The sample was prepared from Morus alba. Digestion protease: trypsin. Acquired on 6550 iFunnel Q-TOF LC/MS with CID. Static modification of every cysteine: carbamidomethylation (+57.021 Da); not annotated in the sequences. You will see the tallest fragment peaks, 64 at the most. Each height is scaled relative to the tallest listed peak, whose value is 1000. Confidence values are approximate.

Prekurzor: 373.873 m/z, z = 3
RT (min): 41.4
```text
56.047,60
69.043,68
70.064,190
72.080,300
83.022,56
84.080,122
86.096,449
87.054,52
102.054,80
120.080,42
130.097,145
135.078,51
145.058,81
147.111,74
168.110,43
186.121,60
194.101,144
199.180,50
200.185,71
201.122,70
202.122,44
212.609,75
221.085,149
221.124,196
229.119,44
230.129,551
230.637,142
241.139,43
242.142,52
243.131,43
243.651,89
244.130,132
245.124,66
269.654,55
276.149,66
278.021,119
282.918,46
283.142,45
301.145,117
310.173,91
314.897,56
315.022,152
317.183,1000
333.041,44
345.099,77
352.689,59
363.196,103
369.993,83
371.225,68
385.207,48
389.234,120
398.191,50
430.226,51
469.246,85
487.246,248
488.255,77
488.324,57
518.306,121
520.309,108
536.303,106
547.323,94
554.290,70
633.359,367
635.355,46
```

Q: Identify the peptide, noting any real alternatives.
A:
- GKDSVPFLEK (prob. 98%)

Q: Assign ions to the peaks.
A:
70.064 → imm. P
72.080 → imm. V
84.080 → imm. K-NH3
86.096 → imm. L/I
102.054 → imm. E
120.080 → imm. F
147.111 → y1
168.110 → b2-H2O
186.121 → b2
243.131 → internal LE
244.130 → b5^2
245.124 → internal PF
276.149 → y2
283.142 → b3-H2O
301.145 → b3
317.183 → y5^2
371.225 → y3-H2O
389.234 → y3
430.226 → internal KDSV
469.246 → b5-H2O
487.246 → b5
518.306 → y4-H2O
536.303 → y4
633.359 → y5